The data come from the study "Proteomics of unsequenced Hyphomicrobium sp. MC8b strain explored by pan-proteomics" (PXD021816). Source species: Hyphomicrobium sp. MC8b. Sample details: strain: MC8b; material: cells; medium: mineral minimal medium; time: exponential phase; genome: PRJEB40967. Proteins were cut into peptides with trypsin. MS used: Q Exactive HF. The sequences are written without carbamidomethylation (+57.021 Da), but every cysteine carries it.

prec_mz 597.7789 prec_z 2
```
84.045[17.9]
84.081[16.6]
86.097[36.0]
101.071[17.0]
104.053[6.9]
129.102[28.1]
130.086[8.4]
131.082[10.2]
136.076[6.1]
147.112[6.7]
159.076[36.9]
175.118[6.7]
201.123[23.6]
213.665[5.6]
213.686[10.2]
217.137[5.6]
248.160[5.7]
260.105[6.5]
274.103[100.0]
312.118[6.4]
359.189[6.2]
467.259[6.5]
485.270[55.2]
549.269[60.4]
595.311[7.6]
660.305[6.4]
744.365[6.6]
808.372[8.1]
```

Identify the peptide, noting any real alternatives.
TGDIMQPGM[+15.9949]TK [very strong, 98%]

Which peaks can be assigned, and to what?
84.045 (Q-NH3 immonium); 84.081 (K-NH3 immonium); 86.097 (L/I immonium); 101.071 (Q immonium); 104.053 (M immonium); 129.102 (y1-H2O); 130.086 (y1-NH3); 131.082 (a2); 147.112 (y1); 159.076 (b2); 248.160 (y2); 260.105 (int. MQ); 274.103 (b3); 485.270 (y5-CH4SO); 549.269 (y5); 660.305 (y6-NH3); 744.365 (y7-CH4SO); 808.372 (y7)